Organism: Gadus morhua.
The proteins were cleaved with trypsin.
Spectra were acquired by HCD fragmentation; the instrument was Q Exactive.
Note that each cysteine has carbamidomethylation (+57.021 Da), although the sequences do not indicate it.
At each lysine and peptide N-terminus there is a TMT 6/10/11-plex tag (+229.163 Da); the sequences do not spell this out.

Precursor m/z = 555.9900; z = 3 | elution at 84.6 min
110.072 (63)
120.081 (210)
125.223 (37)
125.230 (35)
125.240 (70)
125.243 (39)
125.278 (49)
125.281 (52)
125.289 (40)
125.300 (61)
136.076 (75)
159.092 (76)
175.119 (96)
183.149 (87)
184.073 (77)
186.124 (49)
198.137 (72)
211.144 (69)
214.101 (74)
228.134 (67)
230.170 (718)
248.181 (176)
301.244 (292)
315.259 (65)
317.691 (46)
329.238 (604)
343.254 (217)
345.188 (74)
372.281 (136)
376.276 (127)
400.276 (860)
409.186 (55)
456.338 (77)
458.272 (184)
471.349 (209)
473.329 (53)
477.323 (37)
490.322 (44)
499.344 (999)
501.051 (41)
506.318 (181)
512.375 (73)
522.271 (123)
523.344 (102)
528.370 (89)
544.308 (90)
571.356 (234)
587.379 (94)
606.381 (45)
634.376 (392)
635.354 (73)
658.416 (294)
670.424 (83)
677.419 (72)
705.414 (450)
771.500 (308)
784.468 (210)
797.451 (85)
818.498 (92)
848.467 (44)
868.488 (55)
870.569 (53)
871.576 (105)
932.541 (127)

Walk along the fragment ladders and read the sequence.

With m/z 555.9900 and charge 3+, the precursor has a neutral mass of 1664.948 Da.

y-ion series, C-terminus onward, starting at 19.018 (water plus a proton):
y1 175.119: +156.101 = R
y3 409.186: +234.067 = a mass that would fit M(+15.99) + S
y4 522.271: +113.085 = L/I
y5 635.354: +113.083 = L/I
y7 848.467: +213.113 = a mass that would fit G + R, or N + V
Step from the final y ion to the whole peptide (MH+): 817.49 = a gap that this step does not resolve

With a proton (1.007) as the starting point, the b ladder from the N-terminus reads:
b1 343.254: +342.247 = L/I with the terminal +229.16
b2 506.318: +163.064 = Y
b3 634.376: +128.058 = Q
b4 705.414: +71.038 = A
b5 818.498: +113.084 = L/I
b6 932.541: +114.043 = N

Given the precursor mass, the b ion at 932.541 and the y ion at 635.354 break bonds that are 99.07 apart: V

Together the steps give LYQALNVLL[234.067 Da]R, with each open stretch written as its mass. Leu and Ile weigh the same, so both are written L.

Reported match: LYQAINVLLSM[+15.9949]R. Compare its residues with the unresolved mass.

Gap 234.067 -> SM[+15.9949] (234.067)
Its calculated mass is 1664.949 Da, and the precursor gives 1664.948.

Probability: 99%
Peak annotations: 230.170 is cleaved tag | 705.414 is b4 | 634.376 is b3 | 571.356 is y5-CH4SO | 343.254 is b1 | 784.468 is y7-CH4SO | 458.272 is y4-CH4SO | 506.318 is b2 | 932.541 is b6 | 522.271 is y4 | 175.119 is y1 | 818.498 is b5 | 670.424 is y6-CH4SO | 136.076 is Y immonium | 345.188 is y3-CH4SO | 635.354 is y5 | 677.419 is a4 | 315.259 is a1 | 409.186 is y3 | 606.381 is a3 | 848.467 is y7